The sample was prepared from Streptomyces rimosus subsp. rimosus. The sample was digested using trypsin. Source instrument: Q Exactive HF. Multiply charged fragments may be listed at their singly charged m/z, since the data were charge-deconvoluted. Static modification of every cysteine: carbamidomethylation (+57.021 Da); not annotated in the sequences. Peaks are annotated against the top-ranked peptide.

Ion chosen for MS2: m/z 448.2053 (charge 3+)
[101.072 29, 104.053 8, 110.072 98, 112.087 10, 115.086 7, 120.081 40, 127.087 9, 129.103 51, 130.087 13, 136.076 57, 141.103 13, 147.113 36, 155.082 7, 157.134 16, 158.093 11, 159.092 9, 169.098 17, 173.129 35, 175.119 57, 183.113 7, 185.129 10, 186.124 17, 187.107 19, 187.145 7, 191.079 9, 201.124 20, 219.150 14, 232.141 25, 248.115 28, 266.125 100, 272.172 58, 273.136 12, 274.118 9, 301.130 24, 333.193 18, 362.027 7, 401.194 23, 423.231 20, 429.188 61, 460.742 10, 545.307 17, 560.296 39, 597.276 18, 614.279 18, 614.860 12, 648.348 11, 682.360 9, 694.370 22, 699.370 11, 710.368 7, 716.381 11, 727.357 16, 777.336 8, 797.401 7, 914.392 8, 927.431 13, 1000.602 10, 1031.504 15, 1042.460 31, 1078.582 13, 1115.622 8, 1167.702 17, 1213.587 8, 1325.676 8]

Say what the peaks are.
immonium Q (101.072), immonium M (104.053), immonium H (110.072), immonium R-17 (112.087), immonium F (120.081), y1-17 (158.093), y1 (175.119), y8(2+) (460.742), y4 (560.296), y6 (716.381), y9-17 (1031.504)

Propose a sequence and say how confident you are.
1) M(ox)M(ox)QGFGVHTFR 0.99

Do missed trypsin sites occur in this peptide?
No missed sites.